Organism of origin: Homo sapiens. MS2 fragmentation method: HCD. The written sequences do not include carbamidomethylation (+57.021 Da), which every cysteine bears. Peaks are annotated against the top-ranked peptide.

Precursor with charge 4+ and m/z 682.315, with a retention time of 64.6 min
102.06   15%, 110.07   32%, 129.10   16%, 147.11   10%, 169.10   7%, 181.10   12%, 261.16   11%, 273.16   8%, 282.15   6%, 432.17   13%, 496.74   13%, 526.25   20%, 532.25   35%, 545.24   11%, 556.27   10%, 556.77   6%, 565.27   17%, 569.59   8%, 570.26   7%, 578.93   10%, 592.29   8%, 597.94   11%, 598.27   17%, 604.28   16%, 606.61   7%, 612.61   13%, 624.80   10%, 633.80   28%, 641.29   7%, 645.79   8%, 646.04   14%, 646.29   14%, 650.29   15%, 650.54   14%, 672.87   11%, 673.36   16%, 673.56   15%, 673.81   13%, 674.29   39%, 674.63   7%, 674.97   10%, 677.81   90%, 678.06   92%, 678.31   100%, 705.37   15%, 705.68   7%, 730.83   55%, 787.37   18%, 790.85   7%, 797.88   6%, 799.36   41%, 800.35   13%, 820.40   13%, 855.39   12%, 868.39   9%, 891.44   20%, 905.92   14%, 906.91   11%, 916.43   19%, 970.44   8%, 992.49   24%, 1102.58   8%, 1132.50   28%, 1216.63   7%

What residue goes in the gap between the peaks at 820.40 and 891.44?
The spacing of 71.04 matches alanine (A), whose residue mass is 71.04.

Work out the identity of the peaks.
102.06: immonium E | 110.07: immonium H | 129.10: y1-H2O | 147.11: y1 | 432.17: b3 | 496.74: y8^2+ | 532.25: y13^3+ | 545.24: b4 | 556.27: y9-H2O^2+ | 556.77: y9-NH3^2+ | 565.27: y9^2+ | 578.93: b14^3+ | 592.29: y4 | 604.28: y15^3+ | 612.61: b15^3+ | 624.80: y10-H2O^2+ | 633.80: y10^2+ | 674.29: b5 | 674.63: b17^3+ | 674.97: b17^3+ isotope | 677.81: p-H2O^4+ | 678.06: p-NH3^4+ | 678.31: p-NH3^4+ isotope | 705.37: y5 | 730.83: b12^2+ | 787.37: b6 | 790.85: b13-NH3^2+ | 797.88: y13^2+ | 799.36: b13^2+ | 820.40: y6 | 855.39: y14^2+ | 891.44: y7 | 905.92: y15^2+ | 916.43: b7 | 970.44: y16^2+ | 992.49: y8 | 1132.50: b9

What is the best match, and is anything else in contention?
RCDLELETN(deam)GRDHHTADLCREK
How sure: 99%
Could also be: nothing close

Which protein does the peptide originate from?
Protein-glutamine gamma-glutamyltransferase 2 (TGM2, P21980), residues 9 to 30.